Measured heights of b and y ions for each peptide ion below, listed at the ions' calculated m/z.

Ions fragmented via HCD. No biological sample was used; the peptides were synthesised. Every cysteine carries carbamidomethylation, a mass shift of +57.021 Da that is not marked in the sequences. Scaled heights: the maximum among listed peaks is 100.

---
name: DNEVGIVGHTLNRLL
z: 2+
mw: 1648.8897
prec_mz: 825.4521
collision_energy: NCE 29
mz: [132.102, 230.077, 245.186, 359.120, 401.287, 433.764, 458.188, 462.275, 511.809, 515.210, 515.330, 568.351, 596.862, 625.312, 628.294, 628.414, 646.396, 703.363, 710.917, 727.362, 729.462, 759.905, 767.939, 784.384, 866.521, 921.442, 923.542, 1022.611, 1135.695, 1192.716, 1249.617, 1291.784, 1420.827]
intensity: [1, 43, 1, 100, 7, 5, 20, 6, 12, 41, 14, 7, 42, 1, 19, 15, 34, 17, 13, 5, 29, 20, 19, 2, 24, 7, 92, 65, 10, 68, 2, 12, 2]
ann: ["y1", "b2", "y2", "b3", "y3", "y7²⁺", "b4", "y8²⁺", "y9²⁺", "b5", "y4", "y10²⁺", "y11²⁺", "b12²⁺", "b6", "y5", "y12²⁺", "b13²⁺", "y13²⁺", "b7", "y6", "b14²⁺", "y14²⁺", "b8", "y7", "b9", "y8", "y9", "y10", "y11", "b12", "y12", "y13"]

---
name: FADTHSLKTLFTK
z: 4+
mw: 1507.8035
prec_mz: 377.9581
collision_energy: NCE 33
mz: [147.113, 198.118, 219.113, 248.160, 254.660, 286.627, 305.184, 330.143, 334.140, 358.882, 369.231, 392.564, 395.229, 421.224, 430.907, 454.586, 469.289, 508.313, 537.819, 557.798, 572.246, 588.343, 609.361, 645.856, 659.278, 737.456, 850.540, 937.572]
intensity: [76, 1, 15, 100, 3, 2, 2, 1, 4, 3, 5, 6, 80, 7, 4, 4, 6, 29, 20, 1, 1, 11, 32, 11, 1, 10, 5, 15]
ann: ["y1", "y3²⁺", "b2", "y2", "y4²⁺", "b5²⁺", "y5²⁺", "b6²⁺", "b3", "y9³⁺", "y6²⁺", "y10³⁺", "y3", "b11³⁺", "y11³⁺", "y12³⁺", "y8²⁺", "y4", "y9²⁺", "b10²⁺", "b5", "y10²⁺", "y5", "y11²⁺", "b6", "y6", "y7", "y8"]

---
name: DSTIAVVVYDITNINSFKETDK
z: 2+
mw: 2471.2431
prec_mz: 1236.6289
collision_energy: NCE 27
mz: [488.235, 587.304, 686.372, 785.440, 968.468, 1028.533, 1081.552, 1135.599, 1176.615, 1195.595, 1296.643, 1409.727, 1687.817, 1786.886, 1885.954]
intensity: [44, 73, 59, 57, 35, 38, 33, 26, 35, 27, 41, 31, 87, 100, 58]
ann: ["b5", "b6", "b7", "b8", "y8", "y18²⁺", "y9", "y20²⁺", "b11", "y10", "y11", "y12", "y14", "y15", "y16"]

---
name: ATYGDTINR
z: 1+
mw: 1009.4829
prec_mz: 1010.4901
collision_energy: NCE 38
mz: [173.092, 175.119, 289.162, 393.177, 402.246, 503.294, 508.204, 609.251, 618.321, 675.342, 838.405]
intensity: [8, 52, 13, 5, 12, 100, 9, 13, 3, 3, 4]
ann: ["b2", "y1", "y2", "b4", "y3", "y4", "b5", "b6", "y5", "y6", "y7"]

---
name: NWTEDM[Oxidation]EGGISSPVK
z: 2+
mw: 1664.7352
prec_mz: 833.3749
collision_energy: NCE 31
mz: [147.113, 246.181, 301.130, 343.234, 402.177, 430.266, 517.298, 630.382, 687.404, 744.425, 873.468, 1020.503, 1135.530, 1264.573, 1365.620]
intensity: [34, 10, 92, 62, 22, 41, 66, 14, 21, 70, 45, 24, 47, 57, 100]
ann: ["y1", "y2", "b2", "y3", "b3", "y4", "y5", "y6", "y7", "y8", "y9", "y10", "y11", "y12", "y13"]